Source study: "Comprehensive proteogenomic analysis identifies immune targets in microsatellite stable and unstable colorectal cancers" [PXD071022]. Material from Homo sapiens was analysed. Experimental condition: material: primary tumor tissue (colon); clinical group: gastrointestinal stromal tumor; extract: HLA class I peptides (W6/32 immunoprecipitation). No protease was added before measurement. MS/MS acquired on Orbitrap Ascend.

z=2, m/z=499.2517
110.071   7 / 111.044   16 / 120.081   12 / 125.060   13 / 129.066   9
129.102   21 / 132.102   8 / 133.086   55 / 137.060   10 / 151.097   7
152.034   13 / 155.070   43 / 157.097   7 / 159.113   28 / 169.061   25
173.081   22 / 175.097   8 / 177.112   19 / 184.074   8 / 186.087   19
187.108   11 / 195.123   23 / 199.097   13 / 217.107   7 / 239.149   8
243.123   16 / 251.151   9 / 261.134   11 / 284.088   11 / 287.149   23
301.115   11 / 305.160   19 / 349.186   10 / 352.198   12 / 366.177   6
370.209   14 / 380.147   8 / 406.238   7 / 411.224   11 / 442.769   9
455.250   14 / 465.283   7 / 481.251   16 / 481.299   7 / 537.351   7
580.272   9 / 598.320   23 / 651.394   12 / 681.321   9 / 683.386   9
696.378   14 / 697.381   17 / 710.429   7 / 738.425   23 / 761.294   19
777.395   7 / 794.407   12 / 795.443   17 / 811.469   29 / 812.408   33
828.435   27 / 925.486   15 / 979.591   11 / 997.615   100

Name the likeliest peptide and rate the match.
GQDVDLHTI, almost certain

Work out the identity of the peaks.
Imm-H 110.071, y1 132.102, b2-17 169.061, b2 186.087, b3-17 284.088, b3 301.115, y3-18 352.198, y3 370.209, y4-18 465.283, y5 598.320, y6 697.381, y7-18 794.407, y7 812.408

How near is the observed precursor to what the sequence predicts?
Calc. m/z 499.2511, error +1.2 ppm.